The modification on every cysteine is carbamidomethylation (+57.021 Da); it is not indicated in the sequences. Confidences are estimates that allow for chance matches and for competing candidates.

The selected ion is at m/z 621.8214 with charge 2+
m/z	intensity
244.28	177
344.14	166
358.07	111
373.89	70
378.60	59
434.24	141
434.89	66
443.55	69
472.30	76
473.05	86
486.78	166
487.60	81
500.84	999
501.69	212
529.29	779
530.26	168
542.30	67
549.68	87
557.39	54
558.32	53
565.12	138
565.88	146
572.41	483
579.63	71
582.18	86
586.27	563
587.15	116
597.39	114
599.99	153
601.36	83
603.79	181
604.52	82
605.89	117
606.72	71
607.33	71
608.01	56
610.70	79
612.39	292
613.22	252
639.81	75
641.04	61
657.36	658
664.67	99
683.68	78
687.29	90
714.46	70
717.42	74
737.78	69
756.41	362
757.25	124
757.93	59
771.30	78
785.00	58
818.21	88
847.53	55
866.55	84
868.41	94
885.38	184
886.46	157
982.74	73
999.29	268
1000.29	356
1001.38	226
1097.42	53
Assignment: LEDEVKGGGNPK [99%]
Modifications: none
Monoisotopic mass: 1241.6252 Da
Error: +2.5 ppm
Bond coverage: 6 of 11
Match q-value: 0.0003
Source protein: Phosphoenolpyruvate carboxykinase [GTP] (pckG, B2URF0)
Position in protein: 159-170
Species: Akkermansia muciniphila
Precursor neutral mass: 1241.628 Da
Interpreted peaks: 244.28 is y(2) | 358.07 is b(3) or y(3) | 378.60 is y(8)^2 | 472.30 is y(5) | 500.84 is y(10)^2 | 529.29 is y(6) | 530.26 is y(6) iso1 | 586.27 is b(5) | 587.15 is b(5) iso1 | 657.36 is y(7) | 714.46 is b(6) | 756.41 is y(8) | 757.25 is y(8) iso1 | 771.30 is b(7) | 868.41 is b(9)-NH3 or y(9)-NH3 | 885.38 is y(9) or b(9) | 999.29 is b(10) | 1000.29 is y(10) | 1001.38 is y(10) iso1

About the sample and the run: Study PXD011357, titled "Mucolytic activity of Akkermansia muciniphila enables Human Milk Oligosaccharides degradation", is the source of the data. The specimen is from Akkermansia muciniphila ATCC BAA-835. The sample: strain: Muc T (ATCC BAA-835); material: cells; genotype: wild type; medium: basal medium with 0.5% purified mucin; time: 15 h. Proteins were proteolysed with trypsin. Setup: LTQ Orbitrap, CID. Fragment tolerance: 0.5 m/z.